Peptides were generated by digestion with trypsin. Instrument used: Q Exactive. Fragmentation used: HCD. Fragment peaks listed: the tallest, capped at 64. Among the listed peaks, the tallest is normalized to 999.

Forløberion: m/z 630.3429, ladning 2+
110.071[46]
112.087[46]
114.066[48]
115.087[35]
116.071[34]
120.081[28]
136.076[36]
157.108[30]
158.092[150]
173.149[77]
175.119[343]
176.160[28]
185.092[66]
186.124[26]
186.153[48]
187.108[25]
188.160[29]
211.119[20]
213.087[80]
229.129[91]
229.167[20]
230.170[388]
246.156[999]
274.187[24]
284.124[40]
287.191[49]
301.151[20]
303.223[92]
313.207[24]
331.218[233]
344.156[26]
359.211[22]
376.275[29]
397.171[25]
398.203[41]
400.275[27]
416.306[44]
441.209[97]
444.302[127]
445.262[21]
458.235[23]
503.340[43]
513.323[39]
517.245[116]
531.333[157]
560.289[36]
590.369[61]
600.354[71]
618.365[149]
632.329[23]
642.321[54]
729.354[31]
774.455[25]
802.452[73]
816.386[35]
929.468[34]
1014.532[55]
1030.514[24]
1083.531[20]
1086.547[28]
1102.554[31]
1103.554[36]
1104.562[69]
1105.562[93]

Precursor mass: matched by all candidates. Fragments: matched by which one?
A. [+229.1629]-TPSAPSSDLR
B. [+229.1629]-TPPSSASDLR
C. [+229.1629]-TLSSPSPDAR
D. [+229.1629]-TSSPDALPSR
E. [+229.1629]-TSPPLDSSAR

Candidate C: [+229.1629]-TLSSPSPDAR. Matches among the b and y ions: 3 for A, 3 for B, 13 for C, 3 for D and 5 for E.

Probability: 0.99
Ion assignments: 112.087 imm R-NH3, 157.108 y1-H2O, 158.092 y1-NH3, 175.119 y1, 185.092 SP internal, 213.087 PD internal, 229.129 y2-NH3, 230.170 cleaved tag, 246.156 y2, 284.124 PDA internal, 303.223 a1, 331.218 b1, 344.156 y3-NH3, 397.171 PSPD internal, 416.306 a2, 441.209 y4-NH3, 444.302 b2, 458.235 y4, 503.340 a3, 513.323 b3-H2O, 531.333 b3, 590.369 a4, 600.354 b4-H2O, 618.365 b4, 642.321 y6, 729.354 y7, 774.455 a6, 802.452 b6, 816.386 y8, 929.468 y9, 1014.532 b8